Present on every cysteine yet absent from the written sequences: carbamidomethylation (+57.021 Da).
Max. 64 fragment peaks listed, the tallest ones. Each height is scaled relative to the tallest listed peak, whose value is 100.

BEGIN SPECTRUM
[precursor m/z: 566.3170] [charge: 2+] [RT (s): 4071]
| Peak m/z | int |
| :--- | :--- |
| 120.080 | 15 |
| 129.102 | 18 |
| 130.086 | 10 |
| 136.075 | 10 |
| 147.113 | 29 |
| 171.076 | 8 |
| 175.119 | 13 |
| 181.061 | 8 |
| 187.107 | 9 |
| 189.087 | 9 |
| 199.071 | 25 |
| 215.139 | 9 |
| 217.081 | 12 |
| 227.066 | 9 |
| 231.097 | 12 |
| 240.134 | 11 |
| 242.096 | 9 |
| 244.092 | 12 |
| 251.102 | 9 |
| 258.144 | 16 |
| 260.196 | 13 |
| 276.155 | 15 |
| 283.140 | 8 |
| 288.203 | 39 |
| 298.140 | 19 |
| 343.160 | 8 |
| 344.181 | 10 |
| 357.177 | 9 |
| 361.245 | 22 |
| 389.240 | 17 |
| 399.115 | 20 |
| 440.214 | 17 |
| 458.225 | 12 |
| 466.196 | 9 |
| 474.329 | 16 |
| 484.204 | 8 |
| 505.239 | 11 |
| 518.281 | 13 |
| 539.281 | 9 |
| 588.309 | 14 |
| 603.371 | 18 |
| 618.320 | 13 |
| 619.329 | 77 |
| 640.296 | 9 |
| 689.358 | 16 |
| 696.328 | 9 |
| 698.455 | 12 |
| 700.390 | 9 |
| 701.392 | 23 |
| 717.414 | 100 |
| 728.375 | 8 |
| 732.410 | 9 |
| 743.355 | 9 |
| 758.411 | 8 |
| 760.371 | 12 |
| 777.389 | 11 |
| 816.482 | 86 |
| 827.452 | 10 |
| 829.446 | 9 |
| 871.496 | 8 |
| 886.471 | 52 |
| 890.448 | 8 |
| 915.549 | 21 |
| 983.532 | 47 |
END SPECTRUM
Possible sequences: {"ESVVNELTIK": "99%"}
Mods: none
Calculated mass: 1130.6183 Da
Mass error: +1.0 ppm
Share of listed intensity explained: 41%
Bonds covered: 8 of 9
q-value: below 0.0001
Order not shown by the fragments: E1-S2
Fragment assignments:
y1-H2O 129.102
y1-NH3 130.086
y1 147.113
a2 189.087
b2-H2O 199.071
b2 217.081
y2 260.196
b3-H2O 298.140
internal VNE 343.160
internal ELT 344.181
internal NEL 357.177
y3 361.245
internal NELT 458.225
y4 474.329
y5 603.371
b6-H2O 640.296
y6-NH3 700.390
y6 717.414
y7 816.482
y8 915.549

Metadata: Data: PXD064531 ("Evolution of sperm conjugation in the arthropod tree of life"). Sample conditions: organism: Cuerna striata; material: spermatostyles (pooled from several males); extract: SDS-PAGE gel slice, in-gel tryptic digest; fraction: gel slice 4. Proteins were cut into peptides with trypsin. Instrument = Orbitrap Fusion Lumos.